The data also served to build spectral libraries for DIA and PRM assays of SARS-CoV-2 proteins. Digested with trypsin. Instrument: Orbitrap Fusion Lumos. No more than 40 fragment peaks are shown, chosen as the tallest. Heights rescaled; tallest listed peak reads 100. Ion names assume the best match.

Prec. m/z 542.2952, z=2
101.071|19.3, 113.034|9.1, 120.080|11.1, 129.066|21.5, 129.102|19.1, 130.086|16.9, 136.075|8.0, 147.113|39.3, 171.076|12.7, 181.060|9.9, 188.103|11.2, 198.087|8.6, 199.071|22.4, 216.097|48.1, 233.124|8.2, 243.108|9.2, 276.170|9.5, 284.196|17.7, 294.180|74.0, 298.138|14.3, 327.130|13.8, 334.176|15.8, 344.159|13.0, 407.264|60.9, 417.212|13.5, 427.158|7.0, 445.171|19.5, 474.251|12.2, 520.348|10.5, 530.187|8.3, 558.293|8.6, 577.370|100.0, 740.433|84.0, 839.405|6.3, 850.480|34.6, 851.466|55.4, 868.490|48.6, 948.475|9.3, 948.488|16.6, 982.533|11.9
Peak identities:
147.113,y1 +K
294.180,y2 +F
407.264,y3 +L
520.348,y4 +I
577.370,y5 +G
740.433,y6 +Y
868.490,y7 +Q
982.533,y8 +N
216.097,b2 +TN
344.159,b3 +Q
129.102,y1-H2O
130.086,y1-NH3
276.170,y2-H2O
851.466,y7-NH3
198.087,b2-H2O
199.071,b2-NH3
327.130,b3-NH3
188.103,a2
243.108,internal-NQ
284.196,internal-GIL
334.176,internal-YGI
101.071,immonium Q
120.080,immonium F
136.075,immonium Y
Best match: TNQYGILFK, very high
Mods: none
Calculated mass: 1082.5760 Da
Share of listed intensity explained: 77%
Bond coverage: 8 of 8
Residues the ladder does not order: none